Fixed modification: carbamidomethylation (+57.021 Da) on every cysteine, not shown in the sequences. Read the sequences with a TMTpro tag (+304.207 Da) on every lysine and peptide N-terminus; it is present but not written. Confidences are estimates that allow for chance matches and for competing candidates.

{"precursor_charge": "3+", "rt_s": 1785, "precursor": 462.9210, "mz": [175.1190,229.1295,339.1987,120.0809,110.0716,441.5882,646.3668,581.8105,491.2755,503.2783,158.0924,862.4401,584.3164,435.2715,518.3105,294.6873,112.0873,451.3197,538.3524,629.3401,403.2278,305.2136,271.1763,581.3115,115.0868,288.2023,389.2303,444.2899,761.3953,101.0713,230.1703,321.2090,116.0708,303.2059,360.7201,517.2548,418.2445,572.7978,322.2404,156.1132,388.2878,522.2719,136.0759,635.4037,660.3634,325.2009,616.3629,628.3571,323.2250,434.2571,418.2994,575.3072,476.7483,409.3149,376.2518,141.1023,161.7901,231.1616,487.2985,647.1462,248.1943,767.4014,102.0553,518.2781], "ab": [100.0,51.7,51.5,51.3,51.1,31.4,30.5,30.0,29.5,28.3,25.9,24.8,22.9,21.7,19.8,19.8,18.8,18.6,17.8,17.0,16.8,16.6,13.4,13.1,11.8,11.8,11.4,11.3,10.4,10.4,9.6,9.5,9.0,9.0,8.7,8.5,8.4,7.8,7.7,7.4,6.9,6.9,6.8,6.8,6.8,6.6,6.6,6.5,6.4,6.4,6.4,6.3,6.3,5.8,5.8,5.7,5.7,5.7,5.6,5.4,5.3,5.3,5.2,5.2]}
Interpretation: RTDQM[Oxidation]FLR
Conf.: 99%
Molecular formula: C53[13C]7H100N16[15N]2O17S; Precursor error: +0.1 ppm; Explained intensity: 47%; From protein: Protein phosphatase 1F (PPM1F, P49593); Taxon: Homo sapiens; Neutral mass: 1385.741 Da; Order not fixed by the main ion series: T2-D3
Assigned peaks: 175.1190 y_1, 339.1987 b_3^2, 120.0809 imm. F, 441.5882 precursor-CH4SO^3, 646.3668 y_5-CH4SO, 158.0924 y_1-NH3, 862.4401 y_7-CH4SO, 435.2715 y_3, 518.3105 y_4-CH4SO, 112.0873 imm. R-NH3, 403.2278 b_4^2, 305.2136 tag ion, 271.1763 y_2-NH3, 288.2023 y_2, 761.3953 y_6-CH4SO, 101.0713 imm. Q, 418.2445 y_3-NH3, 660.3634 b_3-NH3, 476.7483 b_5^2, 231.1616 b_1^2

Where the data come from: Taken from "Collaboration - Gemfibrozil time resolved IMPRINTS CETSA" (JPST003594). The analysed material came from Homo sapiens. Sample details: strain: PC3; fraction: 12. The proteins had been digested by trypsin. The measurements used Q Exactive as the mass spectrometer and HCD for fragmentation.